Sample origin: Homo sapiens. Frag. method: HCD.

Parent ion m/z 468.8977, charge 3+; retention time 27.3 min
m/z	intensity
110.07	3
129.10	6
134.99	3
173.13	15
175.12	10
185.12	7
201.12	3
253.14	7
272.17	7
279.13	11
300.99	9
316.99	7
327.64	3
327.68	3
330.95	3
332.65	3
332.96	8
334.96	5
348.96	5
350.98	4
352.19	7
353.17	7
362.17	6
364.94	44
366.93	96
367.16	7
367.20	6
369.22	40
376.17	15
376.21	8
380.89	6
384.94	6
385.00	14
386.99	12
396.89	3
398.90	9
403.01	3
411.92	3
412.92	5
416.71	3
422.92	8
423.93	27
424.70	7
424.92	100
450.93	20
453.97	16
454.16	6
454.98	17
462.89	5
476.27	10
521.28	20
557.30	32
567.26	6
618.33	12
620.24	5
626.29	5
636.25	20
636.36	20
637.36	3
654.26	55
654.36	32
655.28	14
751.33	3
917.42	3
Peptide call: SLNHDSPPSTPPR [firm]
Monoisotopic mass: 1403.6793 Da
Bonds covered: 7 of 12
Protein: Uncharacterized protein C19orf47 (C19orf47, Q8N9M1)
Protein positions: 146-158
Taxon: Homo sapiens
Order not shown by the fragments: S1-L2, N3-S6, S9-T10
Peak annotations: immonium H 110.07 | a2+ 173.13 | y1+ 175.12 | y3++ 185.12 | b2+ 201.12 | y2+ 272.17 | b6++ 327.64 | y6++ 327.68 | y3-NH3+ 352.19 | b7-H2O++ 367.16 | y7-H2O++ 367.20 | y3+ 369.22 | b7++ 376.17 | y7++ 376.21 | b8++ 424.70 | internal-NHDS 454.16 | precursor-H2O+++ 462.89 | y5+ 557.30 | y6+ 654.36 | b7+ 751.33 | b9-H2O+ 917.42